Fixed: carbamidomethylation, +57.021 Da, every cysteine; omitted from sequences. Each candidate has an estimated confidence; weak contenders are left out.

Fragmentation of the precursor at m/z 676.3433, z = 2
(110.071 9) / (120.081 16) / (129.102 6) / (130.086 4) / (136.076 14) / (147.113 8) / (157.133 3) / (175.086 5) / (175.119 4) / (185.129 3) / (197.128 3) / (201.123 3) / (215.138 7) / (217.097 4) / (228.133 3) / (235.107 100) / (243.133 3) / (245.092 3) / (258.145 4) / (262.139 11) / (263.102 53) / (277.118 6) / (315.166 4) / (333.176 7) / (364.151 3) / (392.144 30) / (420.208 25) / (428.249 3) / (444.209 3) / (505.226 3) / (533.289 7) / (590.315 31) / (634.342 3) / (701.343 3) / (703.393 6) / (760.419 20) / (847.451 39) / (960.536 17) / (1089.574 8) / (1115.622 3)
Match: DFELSGIGLSADK
Conf.: high
Alternatives: none
Modifications: none
Elemental formula: C59H94N14O22
Error: +3.9 ppm
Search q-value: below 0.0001
Measured neutral mass: 1350.672 Da
Peak annotations: a2 = 235.11, b2 = 263.10, y9 = 847.45, y6 = 590.32, b3 = 392.14, y4 = 420.21, y8 = 760.42, y10 = 960.54, immonium F = 120.08, y2 = 262.14, y11 = 1089.57, y1 = 147.11, y3 = 333.18, int(EL-CO) = 215.14, y5 = 533.29, y1-H2O = 129.10, y7 = 703.39, int(FE) = 277.12, int(LSG) = 258.15, y3-H2O = 315.17, y1-NH3 = 130.09, b4 = 505.23, int(EL) = 243.13, int(LS) = 201.12, int(GIG) = 228.13, b2-H2O = 245.09, a3 = 364.15

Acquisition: Digested with trypsin. Spectra were acquired by HCD fragmentation; the instrument was Q Exactive.